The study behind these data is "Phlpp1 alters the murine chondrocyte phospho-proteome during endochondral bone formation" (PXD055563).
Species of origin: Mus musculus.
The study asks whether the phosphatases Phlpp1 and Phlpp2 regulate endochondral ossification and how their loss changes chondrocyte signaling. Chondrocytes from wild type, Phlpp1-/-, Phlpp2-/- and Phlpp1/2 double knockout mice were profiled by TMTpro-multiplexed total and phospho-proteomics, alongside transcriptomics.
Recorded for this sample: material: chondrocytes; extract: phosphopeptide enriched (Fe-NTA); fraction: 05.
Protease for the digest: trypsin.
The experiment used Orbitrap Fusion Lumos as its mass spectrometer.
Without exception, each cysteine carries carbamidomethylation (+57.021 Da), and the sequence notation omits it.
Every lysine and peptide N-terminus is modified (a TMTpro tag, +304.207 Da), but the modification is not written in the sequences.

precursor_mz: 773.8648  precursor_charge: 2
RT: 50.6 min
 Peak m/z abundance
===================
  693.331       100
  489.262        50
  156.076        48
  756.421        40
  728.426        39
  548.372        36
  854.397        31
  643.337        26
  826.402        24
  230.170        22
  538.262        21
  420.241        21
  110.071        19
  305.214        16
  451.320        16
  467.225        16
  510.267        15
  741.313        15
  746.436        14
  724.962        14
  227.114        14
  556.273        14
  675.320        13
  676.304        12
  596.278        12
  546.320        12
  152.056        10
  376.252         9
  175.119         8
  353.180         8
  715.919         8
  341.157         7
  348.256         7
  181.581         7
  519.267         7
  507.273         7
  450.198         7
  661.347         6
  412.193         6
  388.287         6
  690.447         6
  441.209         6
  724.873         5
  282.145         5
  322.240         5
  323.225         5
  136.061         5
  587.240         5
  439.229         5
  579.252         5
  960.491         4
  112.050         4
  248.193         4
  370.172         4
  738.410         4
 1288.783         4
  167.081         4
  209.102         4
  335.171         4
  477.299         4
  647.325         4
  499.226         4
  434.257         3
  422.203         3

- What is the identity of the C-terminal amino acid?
  H, histidine.

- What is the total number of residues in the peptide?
  A total of 12 residues.

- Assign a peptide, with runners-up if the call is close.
  DS[Phospho]PGIPPSANAH [confident]

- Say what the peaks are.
  Imm-H 110.071
y1 156.076
y2-H2O 209.102
y2 227.114
int(PPS) 282.145
whole tag 305.214
y3 341.157
int(PPSA) 353.180
int(PSAN) 370.172
y4 412.193
b1 420.241
int(PSANA) 441.209
int(PPSAN) 467.225
b2-H3PO4 489.262
y5 499.226
int(PPSANA) 538.262
y6-NH3 579.252
b2 587.240
y6 596.278
b4-H3PO4 643.337
y7-H2O 675.320
y7-NH3 676.304
y7 693.331
prec-H3PO4^2+ 724.873
b4 741.313
b5-H3PO4 756.421
a5 826.402
b5 854.397
y10 960.491

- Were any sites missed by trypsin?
  Missed sites: 0.